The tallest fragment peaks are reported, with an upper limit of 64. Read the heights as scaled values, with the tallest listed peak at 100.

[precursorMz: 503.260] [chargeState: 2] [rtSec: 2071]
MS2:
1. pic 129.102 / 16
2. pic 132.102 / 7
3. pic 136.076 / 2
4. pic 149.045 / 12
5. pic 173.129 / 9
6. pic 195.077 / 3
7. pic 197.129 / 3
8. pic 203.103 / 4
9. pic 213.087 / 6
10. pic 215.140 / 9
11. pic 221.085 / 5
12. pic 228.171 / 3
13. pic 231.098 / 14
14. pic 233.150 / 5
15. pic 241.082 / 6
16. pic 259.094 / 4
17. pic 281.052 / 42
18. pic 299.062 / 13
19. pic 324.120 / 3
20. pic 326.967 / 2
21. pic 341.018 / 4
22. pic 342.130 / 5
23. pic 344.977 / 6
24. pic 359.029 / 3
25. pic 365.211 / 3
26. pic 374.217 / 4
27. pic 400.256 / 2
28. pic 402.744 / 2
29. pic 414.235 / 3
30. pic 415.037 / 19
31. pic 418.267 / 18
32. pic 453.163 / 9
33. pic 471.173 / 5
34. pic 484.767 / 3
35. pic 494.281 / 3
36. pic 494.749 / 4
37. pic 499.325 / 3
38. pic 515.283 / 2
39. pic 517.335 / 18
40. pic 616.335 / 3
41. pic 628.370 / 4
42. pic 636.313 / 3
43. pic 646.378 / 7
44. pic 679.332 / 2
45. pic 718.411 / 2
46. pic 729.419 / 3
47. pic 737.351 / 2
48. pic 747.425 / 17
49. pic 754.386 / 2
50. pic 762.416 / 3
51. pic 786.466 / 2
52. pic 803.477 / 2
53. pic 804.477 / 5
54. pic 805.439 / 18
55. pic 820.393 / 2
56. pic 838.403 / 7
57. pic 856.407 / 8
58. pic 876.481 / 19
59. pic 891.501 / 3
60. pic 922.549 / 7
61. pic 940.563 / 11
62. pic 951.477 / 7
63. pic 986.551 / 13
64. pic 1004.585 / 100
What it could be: {"EETEVKGTL": 0.99}
Elemental formula: C42H72N10O18; Theoretical neutral mass: 1004.5026 Da; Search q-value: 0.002; Protein: Pre-B-cell leukemia transcription factor-interacting protein 1 (PBXIP1, Q96AQ6); Position in protein: 76-84; Precursor neutral mass: 1004.505 Da
Peak labels: 132.102 y(1)+ | 215.140 y(2)-H2O+ | 231.098 a(2)+ | 233.150 y(2)+ | 241.082 b(2)-H2O+ | 259.094 b(2)+ | 342.130 b(3)-H2O+ | 365.211 y(7)-H2O++ | 374.217 y(7)++ | 400.256 y(4)-H2O+ | 414.235 internal-EVKG | 418.267 y(4)+ | 471.173 b(4)-H2O+ | 494.749 precursor-NH3++ | 499.325 y(5)-H2O+ | 517.335 y(5)+ | 628.370 y(6)-H2O+ | 646.378 y(6)+ | 729.419 y(7)-H2O+ | 747.425 y(7)+ | 856.407 b(8)-H2O+

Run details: Source organism: Homo sapiens. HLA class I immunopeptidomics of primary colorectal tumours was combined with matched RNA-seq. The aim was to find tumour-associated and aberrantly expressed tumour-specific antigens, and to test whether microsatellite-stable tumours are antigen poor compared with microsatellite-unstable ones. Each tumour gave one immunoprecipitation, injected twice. Recorded for this sample: material: primary tumor tissue (colon); clinical group: colorectal signet ring cell carcinoma; extract: HLA class I peptides (W6/32 immunoprecipitation). Take into account that no protease digestion was applied to these peptides. Mass spectrometer used: Orbitrap Ascend.